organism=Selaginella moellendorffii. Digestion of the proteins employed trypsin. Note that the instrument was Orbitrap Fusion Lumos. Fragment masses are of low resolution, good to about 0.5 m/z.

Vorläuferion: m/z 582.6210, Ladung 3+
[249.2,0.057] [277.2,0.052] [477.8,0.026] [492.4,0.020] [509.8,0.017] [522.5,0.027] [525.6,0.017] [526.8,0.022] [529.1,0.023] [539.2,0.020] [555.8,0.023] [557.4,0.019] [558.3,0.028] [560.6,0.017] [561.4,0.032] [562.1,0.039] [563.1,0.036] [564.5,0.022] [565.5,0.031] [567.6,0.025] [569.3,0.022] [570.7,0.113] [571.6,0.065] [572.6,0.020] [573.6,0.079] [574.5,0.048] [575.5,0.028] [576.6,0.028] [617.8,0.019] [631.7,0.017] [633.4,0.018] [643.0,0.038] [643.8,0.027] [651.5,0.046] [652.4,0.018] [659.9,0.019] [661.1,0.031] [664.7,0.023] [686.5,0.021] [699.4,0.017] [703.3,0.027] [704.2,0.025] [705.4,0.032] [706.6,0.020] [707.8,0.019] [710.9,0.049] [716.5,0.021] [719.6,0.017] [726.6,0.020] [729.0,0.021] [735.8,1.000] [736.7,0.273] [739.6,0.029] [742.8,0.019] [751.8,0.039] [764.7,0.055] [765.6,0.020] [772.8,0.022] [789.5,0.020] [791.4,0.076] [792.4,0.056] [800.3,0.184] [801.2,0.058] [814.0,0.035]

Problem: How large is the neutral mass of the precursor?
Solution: 1744.841 Da, obtained as 3 × (m/z − 1.00728).

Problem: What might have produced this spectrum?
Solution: FEGKPM[+15.9949]EFLEFLDK (very strong, 99%)

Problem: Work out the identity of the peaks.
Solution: 249.2 a(2), 277.2 b(2), 522.5 y(4), 651.5 y(5), 652.4 y(5) iso1, 735.8 y(12)²⁺, 764.7 y(6), 765.6 y(6) iso1, 800.3 y(13)²⁺ or b(13)²⁺

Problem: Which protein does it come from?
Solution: Small rubber particle protein (SELMODRAFT_450884, D8TCJ9), residues 78 to 91.

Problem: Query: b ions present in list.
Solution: b2.

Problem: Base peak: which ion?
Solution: The ion observed at m/z 735.8 is y(12)²⁺. It represents the last 12 residues (GKPMEFLEFLDK), charge 2+.